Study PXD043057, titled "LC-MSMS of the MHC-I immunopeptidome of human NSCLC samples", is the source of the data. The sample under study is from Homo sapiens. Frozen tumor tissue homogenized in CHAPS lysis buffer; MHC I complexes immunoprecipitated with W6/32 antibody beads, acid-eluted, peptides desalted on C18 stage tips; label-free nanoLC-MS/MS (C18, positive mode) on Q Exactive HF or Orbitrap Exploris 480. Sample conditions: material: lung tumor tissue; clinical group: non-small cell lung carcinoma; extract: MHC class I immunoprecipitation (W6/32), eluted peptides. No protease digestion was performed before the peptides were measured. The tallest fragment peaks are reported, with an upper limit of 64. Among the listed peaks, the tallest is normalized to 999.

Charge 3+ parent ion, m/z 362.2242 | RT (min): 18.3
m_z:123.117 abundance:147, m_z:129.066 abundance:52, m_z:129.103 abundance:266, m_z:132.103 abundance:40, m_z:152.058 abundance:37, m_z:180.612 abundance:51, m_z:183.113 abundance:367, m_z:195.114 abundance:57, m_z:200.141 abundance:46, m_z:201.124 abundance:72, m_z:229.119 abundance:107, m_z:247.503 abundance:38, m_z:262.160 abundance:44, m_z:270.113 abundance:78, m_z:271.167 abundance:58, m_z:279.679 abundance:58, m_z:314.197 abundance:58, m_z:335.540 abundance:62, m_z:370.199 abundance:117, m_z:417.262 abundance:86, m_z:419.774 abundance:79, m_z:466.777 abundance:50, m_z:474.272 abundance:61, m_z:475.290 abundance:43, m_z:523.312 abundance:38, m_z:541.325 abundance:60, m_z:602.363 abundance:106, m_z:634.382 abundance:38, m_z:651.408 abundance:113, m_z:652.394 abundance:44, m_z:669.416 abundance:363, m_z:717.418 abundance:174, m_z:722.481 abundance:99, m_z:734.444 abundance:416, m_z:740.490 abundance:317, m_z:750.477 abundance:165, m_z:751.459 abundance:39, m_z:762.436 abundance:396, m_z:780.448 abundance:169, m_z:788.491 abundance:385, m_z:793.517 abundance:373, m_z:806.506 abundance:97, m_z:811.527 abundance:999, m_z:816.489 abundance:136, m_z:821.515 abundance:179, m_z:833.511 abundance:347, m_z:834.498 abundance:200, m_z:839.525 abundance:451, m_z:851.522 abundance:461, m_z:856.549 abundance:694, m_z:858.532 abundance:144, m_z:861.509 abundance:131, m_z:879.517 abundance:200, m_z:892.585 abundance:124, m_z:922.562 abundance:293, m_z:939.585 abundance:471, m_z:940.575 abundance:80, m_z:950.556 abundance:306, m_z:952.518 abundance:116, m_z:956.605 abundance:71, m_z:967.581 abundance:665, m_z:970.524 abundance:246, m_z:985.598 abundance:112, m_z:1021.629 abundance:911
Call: EVRRKVAQV
Certainty: high, 99%
Mods: none
Calculated mass: 1083.6513 Da
Source protein: Nuclear apoptosis-inducing factor 1 (NAIF1, Q69YI7)
Species: Homo sapiens
Neutral mass: 1083.651 Da
Residues the ladder does not order: E1-V2, V6-A7
Annotation: 856.55 y(7); 229.12 b(2); 541.33 b(4); 271.17 b(4)^2; 669.42 b(5); 839.53 b(7); 967.58 b(8); 523.31 b(4)-18; 262.16 b(4)-18^2; 651.41 b(5)-18; 652.39 b(5)-17; 750.48 b(6)-18; 751.46 b(6)-17; 821.52 b(7)-18; 950.56 b(8)-17; 475.29 b(8)-18^2; 201.12 a(2); 811.53 a(7); 939.59 a(8)